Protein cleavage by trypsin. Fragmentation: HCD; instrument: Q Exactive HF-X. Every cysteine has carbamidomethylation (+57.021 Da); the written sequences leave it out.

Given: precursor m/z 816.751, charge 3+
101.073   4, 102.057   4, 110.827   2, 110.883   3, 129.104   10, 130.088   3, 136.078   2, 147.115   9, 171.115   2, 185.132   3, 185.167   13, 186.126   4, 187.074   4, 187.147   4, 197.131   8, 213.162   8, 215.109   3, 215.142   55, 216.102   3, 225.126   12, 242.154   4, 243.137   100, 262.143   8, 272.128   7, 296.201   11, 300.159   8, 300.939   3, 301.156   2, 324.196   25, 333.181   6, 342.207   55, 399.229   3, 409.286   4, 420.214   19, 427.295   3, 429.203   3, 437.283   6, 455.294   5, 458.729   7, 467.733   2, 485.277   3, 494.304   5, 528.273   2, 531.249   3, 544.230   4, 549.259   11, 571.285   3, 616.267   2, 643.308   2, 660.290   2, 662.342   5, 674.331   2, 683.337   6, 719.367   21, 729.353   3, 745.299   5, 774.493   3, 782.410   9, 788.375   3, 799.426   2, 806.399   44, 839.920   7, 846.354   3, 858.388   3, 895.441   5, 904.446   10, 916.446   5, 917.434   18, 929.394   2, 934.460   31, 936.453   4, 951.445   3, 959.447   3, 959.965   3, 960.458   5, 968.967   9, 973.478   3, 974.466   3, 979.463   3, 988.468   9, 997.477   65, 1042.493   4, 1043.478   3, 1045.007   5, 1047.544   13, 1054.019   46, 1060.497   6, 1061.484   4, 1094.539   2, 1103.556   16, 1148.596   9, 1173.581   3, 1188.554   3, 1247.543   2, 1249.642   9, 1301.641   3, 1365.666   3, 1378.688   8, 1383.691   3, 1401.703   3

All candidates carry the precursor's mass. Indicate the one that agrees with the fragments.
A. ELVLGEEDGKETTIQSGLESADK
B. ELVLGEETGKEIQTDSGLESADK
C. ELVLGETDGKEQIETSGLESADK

ELVLGEEDGKETTIQSGLESADK, option A. Per candidate, the matched b and y ions number 24 for A, 17 for B and 16 for C.

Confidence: 99%
What each peak is:
101.07  imm. Q
102.06  a(1)
129.10  y(1)-H2O
130.09  y(1)-NH3
147.12  y(1)
171.12  internal-LG
185.17  internal-LV-CO
186.13  internal-GK
187.07  internal-GE
213.16  internal-LV
215.14  a(2)
216.10  internal-QS
225.13  b(2)-H2O
242.15  internal-IQ
243.14  b(2)
262.14  y(2)
300.16  internal-LGE
301.16  internal-DGK
324.20  b(3)-H2O
333.18  y(3)
342.21  b(3)
399.23  internal-VLGE
420.21  y(4)
427.30  a(4)
429.20  internal-LGEE
437.28  b(4)-H2O
455.29  b(4)
458.73  y(9)-H2O++
467.73  y(9)++
494.30  b(5)-H2O
531.25  y(5)-H2O
549.26  y(5)
662.34  y(6)
719.37  y(7)
782.41  y(15)++
806.40  y(8)
839.92  y(16)++
895.44  y(17)-H2O++
904.45  y(17)++
916.45  y(9)-H2O
917.43  y(9)-NH3
934.46  y(9)
959.97  y(18)-H2O++
960.46  y(18)-NH3++
968.97  y(18)++
988.47  y(19)-H2O++
997.48  y(19)++
1045.01  y(20)-H2O++
1047.54  y(10)
1054.02  y(20)++
1094.54  y(21)-H2O++
1103.56  y(21)++
1148.60  y(11)
1249.64  y(12)
1378.69  y(13)
1383.69  b(13)-H2O
1401.70  b(13)